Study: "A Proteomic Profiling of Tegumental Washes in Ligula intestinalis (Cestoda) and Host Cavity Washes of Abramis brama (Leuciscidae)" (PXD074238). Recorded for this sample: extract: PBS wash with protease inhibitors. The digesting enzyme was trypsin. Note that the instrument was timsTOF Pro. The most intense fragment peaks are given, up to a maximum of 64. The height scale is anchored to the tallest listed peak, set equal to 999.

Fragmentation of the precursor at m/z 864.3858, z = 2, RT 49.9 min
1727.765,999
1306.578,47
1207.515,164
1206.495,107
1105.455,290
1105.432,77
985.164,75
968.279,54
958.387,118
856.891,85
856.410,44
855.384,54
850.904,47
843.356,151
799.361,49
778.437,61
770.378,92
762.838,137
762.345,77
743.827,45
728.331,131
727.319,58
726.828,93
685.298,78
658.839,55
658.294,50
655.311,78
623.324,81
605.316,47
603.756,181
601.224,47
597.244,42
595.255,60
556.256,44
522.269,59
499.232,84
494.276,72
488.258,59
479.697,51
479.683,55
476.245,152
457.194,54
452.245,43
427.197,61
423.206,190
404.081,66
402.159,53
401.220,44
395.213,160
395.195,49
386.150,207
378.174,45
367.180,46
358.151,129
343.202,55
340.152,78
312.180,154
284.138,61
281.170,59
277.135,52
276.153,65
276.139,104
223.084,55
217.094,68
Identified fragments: 476.245 (y_4), 728.331 (y_6), 843.356 (y_7), 958.387 (y_8), 479.697 (y_8 2+), 1105.455 (y_9), 1206.495 (y_10), 603.756 (y_10 2+), 726.828 (y_12 2+), 762.345 (y_13 2+), 276.139 (b_3), 423.206 (b_4), 522.269 (b_5), 623.324 (b_6), 770.378 (b_7), 605.316 (b_6-H2O), 494.276 (a_5), 855.384 (parent-H2O 2+), 1727.765 (parent)
Matches: {"GFAFVTFDDHDSVDR": "99%"}
PTMs: none
Molecular formula: C77H106N20O26
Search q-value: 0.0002
Neutral mass: 1726.757 Da
Stretches of unproven order: G1-F2, H10-D11, S12-R15